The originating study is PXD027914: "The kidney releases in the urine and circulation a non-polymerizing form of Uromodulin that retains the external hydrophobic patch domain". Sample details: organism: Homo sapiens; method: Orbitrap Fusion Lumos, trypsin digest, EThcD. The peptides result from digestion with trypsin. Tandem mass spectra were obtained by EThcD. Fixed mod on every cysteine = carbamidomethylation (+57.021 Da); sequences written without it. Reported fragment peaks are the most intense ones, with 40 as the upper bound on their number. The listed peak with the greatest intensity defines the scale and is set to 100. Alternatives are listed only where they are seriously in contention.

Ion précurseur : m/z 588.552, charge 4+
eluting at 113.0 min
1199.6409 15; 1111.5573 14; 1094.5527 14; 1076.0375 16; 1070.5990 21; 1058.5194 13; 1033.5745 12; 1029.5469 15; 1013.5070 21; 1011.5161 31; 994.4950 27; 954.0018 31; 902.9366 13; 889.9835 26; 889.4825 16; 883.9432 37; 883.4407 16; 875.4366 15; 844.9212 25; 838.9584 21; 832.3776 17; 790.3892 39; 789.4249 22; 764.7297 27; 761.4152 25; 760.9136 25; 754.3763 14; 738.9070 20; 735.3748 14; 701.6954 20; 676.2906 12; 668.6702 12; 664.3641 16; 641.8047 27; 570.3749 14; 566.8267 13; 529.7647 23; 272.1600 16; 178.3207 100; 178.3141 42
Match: FTVALDVIGHELAHGVTEDEAK - 0.99
Chemical formula: C104H163N27O35 | Calculated mass: 2350.1805 Da | Matched intensity: 53% | Observed mass: 2350.179 Da | Stretches of unproven order: A4-D6, V7-H10, L12-H14
Peak annotations: 954.0018 is c(18)(2+), 1011.5161 is c(19)(2+), 641.8047 is z(12)(2+), 994.4950 is z(19)(2+), 889.9835 is c(17)(2+) isotope, 844.9212 is z(16)(2+), 761.4152 is c(14)(2+) isotope, 760.9136 is c(14)(2+), 789.4249 is c(15)(2+), 1070.5990 is c(10), 838.9584 is c(16)(2+), 701.6954 is y(20)(3+), 832.3776 is z(8), 1076.0375 is c(20)(2+), 889.4825 is c(17)(2+), 272.1600 is internal-TVA, 664.3641 is c(6), 1199.6409 is c(11), 1111.5573 is c(21)(2+), 1094.5527 is z(21)(2+), 735.3748 is y(21)(3+), 1058.5194 is b(20)-H2O(2+), 676.2906 is z(6), 668.6702 is y(19)(3+)